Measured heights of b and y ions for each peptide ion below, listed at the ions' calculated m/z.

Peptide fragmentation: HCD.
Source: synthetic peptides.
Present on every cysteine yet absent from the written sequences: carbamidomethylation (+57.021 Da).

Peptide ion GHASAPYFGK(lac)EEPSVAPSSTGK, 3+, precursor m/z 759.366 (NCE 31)
{147.113, 11.75} [y1]
{177.082, 1.01} [b4 2+]
{195.088, 16.56} [b2]
{204.134, 7.57} [y2]
{261.127, 12.40} [b6 2+]
{266.125, 8.97} [b3]
{288.653, 3.97} [y6 2+]
{305.182, 9.91} [y3]
{353.157, 5.80} [b4]
{392.214, 6.81} [y4]
{416.193, 4.27} [b8 2+]
{424.194, 30.15} [b5]
{465.748, 36.65} [y10 2+]
{479.246, 5.22} [y5]
{521.247, 5.08} [b6]
{530.269, 3.78} [y11 2+]
{544.762, 6.02} [b10 2+]
{576.299, 90.43} [y6]
{594.791, 1.95} [y12 2+]
{609.283, 6.43} [b11 2+]
{647.336, 47.36} [y7]
{673.804, 2.50} [b12 2+]
{684.310, 17.60} [b7]
{722.331, 1.38} [b13 2+]
{746.404, 18.93} [y8]
{815.381, 3.57} [b15 2+]
{831.378, 18.86} [b8]
{833.436, 24.51} [y9]
{850.899, 2.21} [b16 2+]
{878.425, 0.85} [y16 2+]
{888.400, 14.36} [b9]
{930.489, 100.00} [y10]
{962.470, 1.66} [y18 2+]
{1041.505, 4.64} [y20 2+]
{1059.532, 16.17} [y11]
{1088.516, 13.82} [b10]
{1188.574, 16.85} [y12]
{1217.559, 9.56} [b11]
{1346.601, 13.75} [b12]
{1388.690, 0.68} [y13]
{1445.712, 1.22} [y14]

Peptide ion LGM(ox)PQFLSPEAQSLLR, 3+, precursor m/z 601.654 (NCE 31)
{171.113, 17.16} [b2]
{175.119, 100.00} [y1]
{201.147, 4.26} [y3 2+]
{288.203, 31.91} [y2]
{318.148, 15.81} [b3]
{401.287, 20.46} [y3]
{457.259, 38.99} [y8 2+]
{488.319, 16.56} [y4]
{500.775, 14.58} [y9 2+]
{543.260, 25.29} [b5]
{616.378, 9.13} [y5]
{687.415, 23.46} [y6]
{690.328, 19.32} [b6]
{803.412, 13.01} [b7]
{816.457, 25.68} [y7]
{816.924, 5.39} [y14 2+]
{890.444, 19.82} [b8]
{913.510, 40.16} [y8]
{1000.542, 8.50} [y9]
{1113.626, 4.43} [y10]
{1116.539, 3.29} [b10]
{1260.695, 3.42} [y11]

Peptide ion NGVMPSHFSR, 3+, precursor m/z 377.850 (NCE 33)
{172.072, 0.51} [b2]
{175.119, 24.54} [y1]
{262.151, 20.81} [y2]
{273.643, 59.47} [y4 2+]
{317.159, 28.69} [y5 2+]
{365.685, 57.67} [y6 2+]
{409.219, 61.28} [y3]
{431.205, 8.76} [y7 2+]
{546.278, 43.92} [y4]
{633.310, 84.57} [y5]
{730.363, 100.00} [y6]
{861.404, 6.95} [y7]

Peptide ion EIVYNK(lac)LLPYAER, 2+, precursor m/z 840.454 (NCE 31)
{175.119, 29.64} [y1]
{243.134, 58.50} [b2]
{304.162, 4.50} [y2]
{342.202, 17.74} [b3]
{375.199, 9.26} [y3]
{431.245, 1.69} [y7 2+]
{505.266, 2.58} [b4]
{523.300, 1.26} [b8 2+]
{538.262, 7.23} [y4]
{619.309, 7.51} [b5]
{635.315, 100.00} [y5]
{669.856, 3.34} [y10 2+]
{719.390, 2.82} [y11 2+]
{748.399, 43.85} [y6]
{753.398, 1.16} [b12 2+]
{775.932, 0.99} [y12 2+]
{819.425, 6.84} [b6]
{861.483, 40.50} [y7]
{932.509, 1.85} [b7]
{1045.593, 0.33} [b8]
{1061.599, 19.32} [y8]
{1175.642, 29.86} [y9]
{1305.709, 0.68} [b10]
{1338.705, 21.18} [y10]
{1376.746, 0.33} [b11]
{1437.774, 7.81} [y11]

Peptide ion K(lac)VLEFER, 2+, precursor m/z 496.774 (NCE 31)
{175.119, 32.81} [y1]
{300.192, 19.52} [b2]
{304.162, 2.91} [y2]
{347.182, 0.12} [y5 2+]
{396.716, 0.68} [y6 2+]
{413.276, 5.87} [b3]
{451.230, 13.55} [y3]
{542.318, 0.84} [b4]
{580.273, 21.74} [y4]
{689.387, 0.89} [b5]
{693.357, 100.00} [y5]
{792.425, 20.08} [y6]
{818.429, 0.08} [b6]

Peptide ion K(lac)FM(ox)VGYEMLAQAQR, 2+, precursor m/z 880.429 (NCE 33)
{175.119, 77.78} [y1]
{303.178, 20.20} [y2]
{348.192, 60.55} [b2]
{374.215, 21.41} [y3]
{495.227, 65.38} [b3]
{502.273, 18.10} [y4]
{573.310, 42.46} [y5]
{686.394, 16.71} [y6]
{817.435, 26.61} [y7]
{946.477, 26.95} [y8]
{1109.541, 26.51} [y9]
{1166.562, 100.00} [y10]
{1265.631, 30.69} [y11]

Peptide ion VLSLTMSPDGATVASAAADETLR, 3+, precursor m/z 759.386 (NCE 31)
{175.119, 100.00} [y1]
{213.160, 16.77} [b2]
{288.203, 5.69} [y2]
{300.192, 16.03} [b3]
{317.164, 3.39} [y5 2+]
{388.201, 2.87} [y7 2+]
{389.251, 15.66} [y3]
{602.812, 0.95} [y12 2+]
{633.320, 10.70} [y5]
{645.364, 2.47} [b6]
{704.357, 22.52} [y6]
{724.355, 12.85} [y15 2+]
{732.396, 13.07} [b7]
{775.394, 25.22} [y7]
{846.432, 16.35} [y8]
{933.464, 35.16} [y9]
{944.476, 8.37} [b9]
{1004.501, 34.06} [y10]
{1103.569, 6.02} [y11]
{1173.582, 0.90} [b12]
{1204.617, 2.32} [y12]
{1631.787, 0.45} [y17]

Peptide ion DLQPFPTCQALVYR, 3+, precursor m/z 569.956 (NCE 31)
{175.119, 60.84} [y1]
{219.129, 4.85} [y3 2+]
{229.118, 100.00} [b2]
{275.671, 2.98} [y4 2+]
{338.182, 32.15} [y2]
{357.177, 59.23} [b3]
{437.251, 43.75} [y3]
{454.230, 6.23} [b4]
{505.758, 0.58} [y8 2+]
{550.335, 66.89} [y4]
{554.284, 70.07} [y9 2+]
{601.298, 6.27} [b5]
{621.372, 68.26} [y5]
{627.819, 9.69} [y10 2+]
{676.345, 7.51} [y11 2+]
{749.430, 39.48} [y6]
{909.461, 40.14} [y7]
{1010.509, 19.87} [y8]
{1107.562, 63.82} [y9]
{1254.630, 1.17} [y10]

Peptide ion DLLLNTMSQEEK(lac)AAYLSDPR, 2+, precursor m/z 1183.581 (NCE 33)
{175.119, 8.31} [y1]
{229.118, 19.31} [b2]
{272.172, 100.00} [y2]
{342.202, 15.39} [b3]
{387.199, 1.02} [y3]
{455.286, 2.92} [b4]
{474.231, 1.91} [y4]
{587.315, 5.75} [y5]
{670.377, 2.47} [b6]
{750.378, 7.80} [y6]
{801.417, 0.99} [b7]
{821.415, 5.43} [y7]
{892.452, 6.68} [y8]
{1092.568, 2.86} [y9]
{1221.611, 4.59} [y10]
{1350.654, 4.56} [y11]
{1478.712, 1.60} [y12]
{1565.744, 7.43} [y13]
{1696.785, 2.94} [y14]
{1797.832, 1.55} [y15]
{1911.875, 2.34} [y16]